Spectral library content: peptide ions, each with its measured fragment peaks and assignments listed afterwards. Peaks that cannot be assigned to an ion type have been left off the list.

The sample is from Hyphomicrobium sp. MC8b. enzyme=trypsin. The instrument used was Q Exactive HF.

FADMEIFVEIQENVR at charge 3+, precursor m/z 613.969
645.3310 : 100 "y5"
887.4573 : 80 "y7"
758.4150 : 76 "y6"
517.2711 : 54 "y4"
175.1186 : 52 "y1"
334.1395 : 40 "b3"
388.2298 : 30 "y3"
986.5350 : 26 "y8"
261.0905 : 25 "internal ME"
628.3044 : 24 "y5-NH3"
376.1168 : 22 "internal DME"
219.1494 : 20 "internal FV-CO"
594.2228 : 19 "b5"
869.4490 : 17 "y7-H2O"
707.3097 : 17 "b6"
374.1749 : 15 "internal MEI"
219.0797 : 14 "internal DM-CO"
247.0741 : 14 "internal DM"
191.1178 : 13 "a2"
447.1518 : 13 "internal ADME"
371.2003 : 13 "y3-NH3"
229.1184 : 13 "internal VE"
1133.5901 : 13 "y9"
201.1237 : 13 "internal VE-CO"
870.4338 : 13 "y7-NH3"
261.1582 : 12 "internal IF"
219.1132 : 7 "b2"
314.1643 : 7 "y5-H2O++"
274.1868 : 7 "y2"
242.1507 : 6 "internal IQ"
247.1442 : 6 "internal FV"
627.3170 : 6 "y5-H2O"
158.0920 : 6 "y1-NH3"
233.1649 : 6 "internal IF-CO"
854.3712 : 6 "b7"
258.1090 : 5 "internal QE"
Confidence: 0.99

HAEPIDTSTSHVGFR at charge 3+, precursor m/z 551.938
209.1041 : 100 "b2"
175.1191 : 87 "y1"
320.1353 : 87 "b3-H2O"
379.2085 : 61 "y3"
181.1094 : 61 "a2"
478.2763 : 46 "y4"
183.1490 : 45 "internal PI-CO"
803.4100 : 41 "y7"
890.4402 : 38 "y8"
702.3671 : 31 "y6"
338.1455 : 30 "b3"
237.1351 : 30 "internal HV"
1106.5133 : 29 "y10"
663.3101 : 29 "b6"
991.4839 : 26 "y9"
209.1392 : 18 "internal HV-CO"
615.3306 : 18 "y5"
120.0807 : 16 "imm(F)"
229.1179 : 14 "internal ID"
308.1718 : 14 "y5++"
158.0919 : 13 "y1-NH3"
548.2848 : 12 "b5"
435.1964 : 10 "b4"
211.1442 : 9 "internal PI"
173.0930 : 9 "internal AE-CO"
1021.4735 : 9 "b10-H2O"
201.0875 : 9 "internal AE"
Confidence: 0.99